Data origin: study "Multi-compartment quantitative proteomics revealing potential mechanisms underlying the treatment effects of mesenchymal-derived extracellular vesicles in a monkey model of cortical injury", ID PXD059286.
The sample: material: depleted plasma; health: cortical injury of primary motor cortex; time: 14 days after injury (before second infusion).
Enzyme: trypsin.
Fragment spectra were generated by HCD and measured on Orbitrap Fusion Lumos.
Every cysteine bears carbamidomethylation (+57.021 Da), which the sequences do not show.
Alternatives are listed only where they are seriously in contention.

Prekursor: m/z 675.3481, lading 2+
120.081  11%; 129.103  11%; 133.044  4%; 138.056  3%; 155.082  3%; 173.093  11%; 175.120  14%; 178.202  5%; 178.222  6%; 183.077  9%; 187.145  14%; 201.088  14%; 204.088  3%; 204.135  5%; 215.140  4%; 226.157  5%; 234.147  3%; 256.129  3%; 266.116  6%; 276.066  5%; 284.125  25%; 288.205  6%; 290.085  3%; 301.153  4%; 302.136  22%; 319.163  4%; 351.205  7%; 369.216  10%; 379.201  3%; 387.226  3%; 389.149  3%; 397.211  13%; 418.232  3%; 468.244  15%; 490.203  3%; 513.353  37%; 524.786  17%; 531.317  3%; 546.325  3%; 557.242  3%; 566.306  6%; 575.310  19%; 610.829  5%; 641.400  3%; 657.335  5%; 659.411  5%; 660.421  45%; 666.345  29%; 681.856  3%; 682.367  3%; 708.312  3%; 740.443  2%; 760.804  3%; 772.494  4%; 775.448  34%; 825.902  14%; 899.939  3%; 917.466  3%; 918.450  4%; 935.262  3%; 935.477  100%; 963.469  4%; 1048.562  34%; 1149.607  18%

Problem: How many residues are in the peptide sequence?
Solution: 11 residues in total.

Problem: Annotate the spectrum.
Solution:
* 175.120 = y1 +R
* 288.205 = y2 +I
* 513.353 = y4 +PK
* 660.421 = y5 +F
* 775.448 = y6 +D
* 935.477 = y7 +C
* 468.244 = y7^2
* 1048.562 = y8 +L
* 524.786 = y8^2
* 1149.607 = y9 +T
* 575.310 = y9^2
* 610.829 = y10^2 +A
* 201.088 = b2 +EA
* 302.136 = b3 +T
* 917.466 = y7-H2O
* 918.450 = y7-NH3
* 566.306 = y9-H2O^2
* 183.077 = b2-H2O
* 284.125 = b3-H2O
* 397.211 = b4-H2O
* 557.242 = b5-H2O
* 173.093 = a2
* 666.345 = precursor-H2O^2
* 187.145 = internal-TL-CO
* 215.140 = internal-TL
* 226.157 = internal-PK
* 276.066 = internal-CD
* 389.149 = internal-LCD
* 490.203 = internal-TLCD
* 120.081 = imm F
* 133.044 = imm C(cam)

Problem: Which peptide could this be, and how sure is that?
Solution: EATLCDFPKIR
Confidence: 99%

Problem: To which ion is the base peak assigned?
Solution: At m/z 935.477: y7, corresponding to the last 7 residues (CDFPKIR), charge 1+.

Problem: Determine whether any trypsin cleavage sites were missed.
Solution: No cut occurred after K9, so the count is 1.

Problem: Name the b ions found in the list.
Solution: b2 and b3.

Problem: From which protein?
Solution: Complement factor H related 5 (CFHR2, F7AIJ9), residues 19 to 29 (not unique: other genes encoding it, 1).